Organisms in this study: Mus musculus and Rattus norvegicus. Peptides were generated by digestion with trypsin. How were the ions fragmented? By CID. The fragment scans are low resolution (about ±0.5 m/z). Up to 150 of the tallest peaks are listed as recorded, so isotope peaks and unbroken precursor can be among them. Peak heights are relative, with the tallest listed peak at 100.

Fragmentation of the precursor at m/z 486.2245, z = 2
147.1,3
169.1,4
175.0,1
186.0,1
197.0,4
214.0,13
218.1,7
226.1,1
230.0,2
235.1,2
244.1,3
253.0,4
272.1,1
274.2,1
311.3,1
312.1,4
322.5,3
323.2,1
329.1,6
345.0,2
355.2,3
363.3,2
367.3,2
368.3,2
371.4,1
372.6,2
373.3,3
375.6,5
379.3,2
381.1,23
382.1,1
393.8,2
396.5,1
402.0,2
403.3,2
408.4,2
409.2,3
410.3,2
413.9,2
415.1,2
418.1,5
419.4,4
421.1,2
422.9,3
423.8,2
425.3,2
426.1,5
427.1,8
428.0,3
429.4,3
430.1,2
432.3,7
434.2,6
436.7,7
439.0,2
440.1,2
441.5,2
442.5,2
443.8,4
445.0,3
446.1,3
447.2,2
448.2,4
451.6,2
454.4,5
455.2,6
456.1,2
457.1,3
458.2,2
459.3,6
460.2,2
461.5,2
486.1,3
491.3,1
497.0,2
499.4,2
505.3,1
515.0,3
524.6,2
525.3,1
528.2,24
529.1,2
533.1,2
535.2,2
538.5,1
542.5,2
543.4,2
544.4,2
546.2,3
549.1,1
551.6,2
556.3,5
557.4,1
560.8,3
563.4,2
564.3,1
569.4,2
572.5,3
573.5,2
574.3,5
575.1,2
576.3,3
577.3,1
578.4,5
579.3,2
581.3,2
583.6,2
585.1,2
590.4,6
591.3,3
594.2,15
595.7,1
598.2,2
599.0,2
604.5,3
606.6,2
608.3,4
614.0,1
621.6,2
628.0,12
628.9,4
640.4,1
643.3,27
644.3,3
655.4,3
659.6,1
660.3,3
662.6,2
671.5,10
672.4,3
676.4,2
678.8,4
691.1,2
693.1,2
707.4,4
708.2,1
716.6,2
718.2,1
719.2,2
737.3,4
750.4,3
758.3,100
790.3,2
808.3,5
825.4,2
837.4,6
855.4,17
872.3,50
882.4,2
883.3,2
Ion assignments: y1 at 147.1; b2-NH3 at 197.0; b2 at 214.0; y2 at 218.1; b3-NH3 at 312.1; b3 at 329.1; y3 at 381.1; y3 iso1 at 382.1; b4-H2O at 426.1; b4-NH3 at 427.1; y4 at 528.2; y4 iso1 at 529.1; y5 at 643.3; y5 iso1 at 644.3; b6-NH3 at 737.3; y6 at 758.3; b7-NH3 at 808.3; y7-NH3 at 855.4; y7 at 872.3
Candidates, best first:
1. VNDDFYAK, probability 99%
PTMs: none | Chemical formula: C44H62N10O15 | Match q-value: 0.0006 | From protein: Protein shisa-9 (Shisa9, Q9CZN4) | Position in protein: 302-309 | Taxon: Mus musculus